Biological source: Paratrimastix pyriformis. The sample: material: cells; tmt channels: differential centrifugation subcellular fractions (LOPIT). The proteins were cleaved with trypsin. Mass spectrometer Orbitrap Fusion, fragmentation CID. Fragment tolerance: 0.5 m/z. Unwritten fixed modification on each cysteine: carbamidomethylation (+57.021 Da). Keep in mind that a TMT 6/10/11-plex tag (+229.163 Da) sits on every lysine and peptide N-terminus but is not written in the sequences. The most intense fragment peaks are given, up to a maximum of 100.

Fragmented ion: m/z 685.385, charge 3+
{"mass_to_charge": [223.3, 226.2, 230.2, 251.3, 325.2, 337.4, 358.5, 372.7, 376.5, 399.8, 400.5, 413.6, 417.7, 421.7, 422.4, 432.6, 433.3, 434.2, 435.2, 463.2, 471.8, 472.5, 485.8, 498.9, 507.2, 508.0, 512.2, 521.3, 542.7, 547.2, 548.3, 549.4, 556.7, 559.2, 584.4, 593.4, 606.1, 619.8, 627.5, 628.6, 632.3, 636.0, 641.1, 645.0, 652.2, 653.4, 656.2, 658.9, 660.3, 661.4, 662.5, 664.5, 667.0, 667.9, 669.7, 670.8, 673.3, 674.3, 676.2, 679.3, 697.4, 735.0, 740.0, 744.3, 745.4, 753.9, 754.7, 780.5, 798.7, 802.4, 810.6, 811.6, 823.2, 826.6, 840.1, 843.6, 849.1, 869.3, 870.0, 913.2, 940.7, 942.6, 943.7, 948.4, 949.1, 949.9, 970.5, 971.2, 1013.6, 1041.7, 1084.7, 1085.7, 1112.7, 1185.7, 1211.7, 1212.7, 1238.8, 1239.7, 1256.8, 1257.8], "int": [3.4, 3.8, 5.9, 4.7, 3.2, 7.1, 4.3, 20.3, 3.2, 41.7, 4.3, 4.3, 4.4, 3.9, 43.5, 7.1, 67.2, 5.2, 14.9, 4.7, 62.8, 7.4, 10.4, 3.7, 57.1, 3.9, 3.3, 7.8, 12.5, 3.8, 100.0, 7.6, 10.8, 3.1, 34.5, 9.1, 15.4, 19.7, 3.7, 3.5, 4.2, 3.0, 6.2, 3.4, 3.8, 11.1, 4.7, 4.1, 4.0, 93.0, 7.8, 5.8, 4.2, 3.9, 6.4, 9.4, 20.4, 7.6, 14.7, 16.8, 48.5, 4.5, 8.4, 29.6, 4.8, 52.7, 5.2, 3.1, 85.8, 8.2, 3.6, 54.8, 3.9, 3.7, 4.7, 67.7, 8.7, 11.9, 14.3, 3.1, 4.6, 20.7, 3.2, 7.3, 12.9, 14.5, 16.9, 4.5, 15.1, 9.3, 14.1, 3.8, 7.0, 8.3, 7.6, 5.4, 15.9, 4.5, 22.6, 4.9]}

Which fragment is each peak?
433.3: y2
548.3: y3
661.4: y4
798.7: y5
399.8: y5^2
869.3: y6
435.2: y6^2
970.5: y7
485.8: y7^2
1041.7: y8
521.3: y8^2
1112.7: y9
556.7: y9^2
1211.7: y10
849.1: y15^2
559.2: b3
673.3: b4
744.3: b5
372.7: b5^2
843.6: b6
422.4: b6^2
942.6: b7
471.8: b7^2
1013.6: b8
507.2: b8^2
1084.7: b9
542.7: b9^2
1185.7: b10
593.4: b10^2
1256.8: b11
697.4: b12^2
753.9: b13^2
811.6: b14^2
780.5: y5-18
584.4: b10-18^2
1238.8: b11-18
619.8: b11-18^2
802.4: b14-18^2
679.3: precursor-18^3
434.2: y2 iso1
549.4: y3 iso1
662.5: y4 iso1
674.3: b4 iso1
745.4: b5 iso1
943.7: b7 iso1
1085.7: b9 iso1
1212.7: y10 iso1
1239.7: b11-18 iso1
1257.8: b11 iso1

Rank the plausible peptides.
#1 QSNNAVVAATAHLDGK 0.99

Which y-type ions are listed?
y2, y3, y4, y5, y6, y7, y8, y9, y10 and y15.